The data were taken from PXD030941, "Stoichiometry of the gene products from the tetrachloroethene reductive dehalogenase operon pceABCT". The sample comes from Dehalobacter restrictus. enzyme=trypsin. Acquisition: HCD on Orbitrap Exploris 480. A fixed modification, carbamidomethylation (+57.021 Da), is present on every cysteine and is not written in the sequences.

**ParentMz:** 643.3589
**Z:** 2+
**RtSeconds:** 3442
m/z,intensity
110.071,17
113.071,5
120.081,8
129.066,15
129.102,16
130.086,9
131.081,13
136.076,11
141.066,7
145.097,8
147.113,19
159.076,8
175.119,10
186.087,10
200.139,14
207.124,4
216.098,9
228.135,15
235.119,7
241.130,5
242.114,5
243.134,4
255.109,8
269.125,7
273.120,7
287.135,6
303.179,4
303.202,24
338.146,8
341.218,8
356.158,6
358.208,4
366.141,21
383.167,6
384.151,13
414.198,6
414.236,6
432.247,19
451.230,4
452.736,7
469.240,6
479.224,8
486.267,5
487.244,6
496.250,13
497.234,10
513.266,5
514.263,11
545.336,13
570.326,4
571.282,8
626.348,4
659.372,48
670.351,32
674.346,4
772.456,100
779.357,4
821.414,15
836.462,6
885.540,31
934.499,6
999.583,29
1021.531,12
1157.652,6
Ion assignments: 147.113 (y1 +K), 303.202 (y3 +GV), 432.247 (y4 +E), 659.372 (y6 +NI), 772.456 (y7 +I), 885.540 (y8 +I), 999.583 (y9 +N), 1157.652 (y11 +GT), 129.066 (b2 +GA), 186.087 (b3 +G), 287.135 (b4 +T), 514.263 (b6 +NI), 129.102 (y1-H2O), 130.086 (y1-NH3), 414.236 (y4-H2O), 570.326 (y11-H2O^2), 269.125 (b4-H2O), 383.167 (b5-H2O), 384.151 (b5-NH3), 496.250 (b6-H2O), 497.234 (b6-NH3), 836.462 (b9-H2O), 486.267 (a6), 131.081 (internal GT-CO), 141.066 (internal GT-H2O), 159.076 (internal GT), 200.139 (internal NI-CO), 216.098 (internal TN), 228.135 (internal NI), 243.134 (internal IE), 255.109 (internal GTN-H2O), 273.120 (internal GTN), 341.218 (internal NII), 414.198 (internal NIEG)
Possible sequences:
* GAGTNIINIEGVK | 99%
Mods: none | Molecular formula: C55H96N16O19 | Calculated monoisotopic mass: 1284.7038 Da | Error: -0.4 ppm | Explained intensity: 66% | Cleavages seen: 9 of 12 | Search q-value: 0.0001 | Source protein: UDP-N-acetylglucosamine 1-carboxyvinyltransferase (murA, A0A857DKA5) | Observed mass: 1284.703 Da | Stretches of unproven order: G1-A2, N8-I9, G11-V12